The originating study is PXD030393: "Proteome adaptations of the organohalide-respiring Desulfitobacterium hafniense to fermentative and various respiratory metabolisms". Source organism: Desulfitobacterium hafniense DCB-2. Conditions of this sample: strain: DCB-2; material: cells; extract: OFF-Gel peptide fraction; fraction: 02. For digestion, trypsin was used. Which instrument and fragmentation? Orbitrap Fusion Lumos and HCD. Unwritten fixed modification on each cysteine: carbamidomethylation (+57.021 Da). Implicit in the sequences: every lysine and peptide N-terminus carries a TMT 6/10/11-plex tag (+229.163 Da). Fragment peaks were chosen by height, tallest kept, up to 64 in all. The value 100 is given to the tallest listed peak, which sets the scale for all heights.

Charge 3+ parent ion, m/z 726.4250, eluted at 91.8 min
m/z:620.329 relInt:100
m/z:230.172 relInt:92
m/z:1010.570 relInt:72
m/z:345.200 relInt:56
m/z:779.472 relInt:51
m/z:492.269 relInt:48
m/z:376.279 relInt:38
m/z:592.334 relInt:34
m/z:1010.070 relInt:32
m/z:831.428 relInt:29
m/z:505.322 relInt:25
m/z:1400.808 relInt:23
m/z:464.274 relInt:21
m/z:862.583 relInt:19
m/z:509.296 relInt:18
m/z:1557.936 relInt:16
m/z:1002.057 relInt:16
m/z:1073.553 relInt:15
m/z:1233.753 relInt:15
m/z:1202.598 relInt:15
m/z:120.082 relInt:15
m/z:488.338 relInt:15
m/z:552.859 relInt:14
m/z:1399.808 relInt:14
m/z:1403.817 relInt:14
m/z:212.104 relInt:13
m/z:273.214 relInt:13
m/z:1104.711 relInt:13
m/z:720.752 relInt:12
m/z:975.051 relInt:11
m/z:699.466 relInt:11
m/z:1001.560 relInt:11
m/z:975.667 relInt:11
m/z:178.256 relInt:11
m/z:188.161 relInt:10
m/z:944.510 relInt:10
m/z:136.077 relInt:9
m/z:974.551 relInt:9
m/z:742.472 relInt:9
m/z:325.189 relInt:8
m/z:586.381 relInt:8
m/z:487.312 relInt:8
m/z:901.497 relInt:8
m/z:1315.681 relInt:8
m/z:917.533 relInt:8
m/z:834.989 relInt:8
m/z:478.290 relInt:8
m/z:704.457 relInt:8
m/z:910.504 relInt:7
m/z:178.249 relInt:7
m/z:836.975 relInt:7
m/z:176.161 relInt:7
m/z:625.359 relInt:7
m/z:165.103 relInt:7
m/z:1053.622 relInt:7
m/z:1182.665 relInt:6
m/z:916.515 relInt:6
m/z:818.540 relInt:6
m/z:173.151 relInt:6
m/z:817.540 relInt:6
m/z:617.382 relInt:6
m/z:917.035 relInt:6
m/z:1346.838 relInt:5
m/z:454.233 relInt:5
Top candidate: DFQPNLEELKEK 99%
Modified residues: only the fixed ones
Matched intensity: 67%
Species: Desulfitobacterium hafniense
Order taken from the database: P4-N5
Peak labels:
m/z 120.082: immonium F
m/z 212.104: int. PN
m/z 230.172: tag ion
m/z 325.189: int. PNL
m/z 345.200: b1+
m/z 376.279: y1+
m/z 454.233: int. PNLE
m/z 464.274: a2+
m/z 487.312: y2-H2O+
m/z 488.338: y4++
m/z 492.269: b2+
m/z 505.322: y2+
m/z 552.859: y5++
m/z 592.334: a3+
m/z 617.382: y6++
m/z 620.329: b3+
m/z 720.752: precursor-NH3+++
m/z 779.472: y9++
m/z 831.428: b5+
m/z 834.989: y10-NH3++
m/z 836.975: b10++
m/z 862.583: y3+
m/z 901.497: b11++
m/z 916.515: a6+
m/z 917.035: y11++
m/z 917.533: y11++ M+1
m/z 944.510: b6+
m/z 975.667: y4+
m/z 1073.553: b7+
m/z 1104.711: y5+
m/z 1202.598: b8+
m/z 1233.753: y6+
m/z 1315.681: b9+
m/z 1346.838: y7+
m/z 1557.936: y9+